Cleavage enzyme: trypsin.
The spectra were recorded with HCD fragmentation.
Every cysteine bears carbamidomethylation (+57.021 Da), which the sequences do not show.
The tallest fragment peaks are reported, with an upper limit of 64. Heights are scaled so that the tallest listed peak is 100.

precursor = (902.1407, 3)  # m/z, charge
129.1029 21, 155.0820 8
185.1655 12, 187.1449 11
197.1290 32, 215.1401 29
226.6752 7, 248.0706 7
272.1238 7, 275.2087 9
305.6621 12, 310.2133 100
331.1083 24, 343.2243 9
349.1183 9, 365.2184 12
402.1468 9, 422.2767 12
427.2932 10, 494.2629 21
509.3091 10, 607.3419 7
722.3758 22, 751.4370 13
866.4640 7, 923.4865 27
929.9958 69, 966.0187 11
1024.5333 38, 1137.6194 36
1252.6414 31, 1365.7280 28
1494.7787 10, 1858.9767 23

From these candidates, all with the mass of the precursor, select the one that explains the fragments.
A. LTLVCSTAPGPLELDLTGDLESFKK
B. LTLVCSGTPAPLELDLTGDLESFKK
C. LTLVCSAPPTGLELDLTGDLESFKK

A, namely LTLVCSTAPGPLELDLTGDLESFKK. The b and y ions that match come to 15 for A, 13 for B and 13 for C.

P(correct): 99%
Peak labels: {"y1-H2O": 129.1029, "int. PG": 155.0820, "a2": 187.1449, "b2-H2O": 197.1290, "b2": 215.1401, "int. CS": 248.0706, "y2": 275.2087, "b3-H2O": 310.2133, "int. CST-H2O": 331.1083, "int. CST": 349.1183, "int. PGPL": 365.2184, "y3": 422.2767, "b4": 427.2932, "int. PGPLE": 494.2629, "y4": 509.3091, "int. PGPLEL": 607.3419, "y6": 751.4370, "y7": 866.4640, "y8": 923.4865, "y17 2+": 929.9958, "y9": 1024.5333, "y10": 1137.6194, "y11": 1252.6414, "y12": 1365.7280, "y13": 1494.7787, "y17": 1858.9767}